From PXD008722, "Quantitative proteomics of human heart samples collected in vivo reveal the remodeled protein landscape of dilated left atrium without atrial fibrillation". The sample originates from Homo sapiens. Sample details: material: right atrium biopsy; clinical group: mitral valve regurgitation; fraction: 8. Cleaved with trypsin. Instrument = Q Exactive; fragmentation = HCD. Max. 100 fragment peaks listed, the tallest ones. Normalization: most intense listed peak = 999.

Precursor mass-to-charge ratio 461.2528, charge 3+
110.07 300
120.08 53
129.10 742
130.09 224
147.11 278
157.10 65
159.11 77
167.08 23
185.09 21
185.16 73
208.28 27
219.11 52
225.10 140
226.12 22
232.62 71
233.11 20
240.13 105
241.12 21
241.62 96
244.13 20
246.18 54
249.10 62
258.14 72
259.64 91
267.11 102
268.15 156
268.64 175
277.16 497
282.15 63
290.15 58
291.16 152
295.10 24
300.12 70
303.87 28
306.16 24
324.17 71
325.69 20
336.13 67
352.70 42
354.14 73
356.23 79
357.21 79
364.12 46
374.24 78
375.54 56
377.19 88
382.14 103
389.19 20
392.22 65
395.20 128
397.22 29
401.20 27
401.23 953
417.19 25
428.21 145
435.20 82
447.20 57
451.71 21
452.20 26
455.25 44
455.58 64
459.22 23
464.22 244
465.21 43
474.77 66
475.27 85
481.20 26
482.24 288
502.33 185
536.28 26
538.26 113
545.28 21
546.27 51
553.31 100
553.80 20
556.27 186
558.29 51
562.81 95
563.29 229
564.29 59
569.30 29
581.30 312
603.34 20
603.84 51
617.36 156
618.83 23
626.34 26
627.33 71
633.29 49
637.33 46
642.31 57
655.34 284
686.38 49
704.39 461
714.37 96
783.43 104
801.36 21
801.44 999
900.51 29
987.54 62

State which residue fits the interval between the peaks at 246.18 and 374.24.
Subtraction gives 128.06, which matches the residue mass of glutamine (Q) (128.06).

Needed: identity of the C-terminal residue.
The residue is lysine (K).

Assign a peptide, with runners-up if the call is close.
KEHSVPSDKQVK
Confidence: 99%

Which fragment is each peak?
110.07 immonium H | 129.10 y1-H2O | 130.09 y1-NH3 | 147.11 y1 | 157.10 int(PS-CO) | 167.08 int(PS-H2O) | 185.09 int(PS) | 225.10 int(HS) | 232.62 b4-H2O^2 | 233.11 b4-NH3^2 | 240.13 b2-H2O | 241.12 b2-NH3 | 241.62 b4^2 | 244.13 int(DK) | 246.18 y2 | 249.10 int(EH-H2O) | 258.14 b2 | 267.11 int(EH) | 282.15 b5-H2O^2 | 291.16 b5^2 | 300.12 int(PSD) | 306.16 int(HSV-H2O) | 324.17 int(HSV) | 336.13 int(EHS-H2O) | 352.70 y6^2 | 354.14 int(EHS) | 356.23 y3-H2O | 357.21 y3-NH3 | 374.24 y3 | 375.54 y10^3 | 377.19 b3-H2O | 392.22 y7-H2O^2 | 395.20 b3 | 401.23 y7^2 | 428.21 int(PSDK) | 455.25 p-H2O^3 | 455.58 p-NH3^3 | 459.22 int(SDKQ) | 464.22 b4-H2O | 465.21 b4-NH3 | 482.24 b4 | 502.33 y4 | 553.31 a5 | 553.80 y10-H2O^2 | 556.27 int(PSDKQ) | 562.81 y10^2 | 563.29 b5-H2O | 581.30 b5 | 617.36 y5 | 627.33 y11^2 | 655.34 int(PSDKQV) | 686.38 y6-H2O | 704.39 y6 | 783.43 y7-H2O | 801.44 y7 | 900.51 y8 | 987.54 y9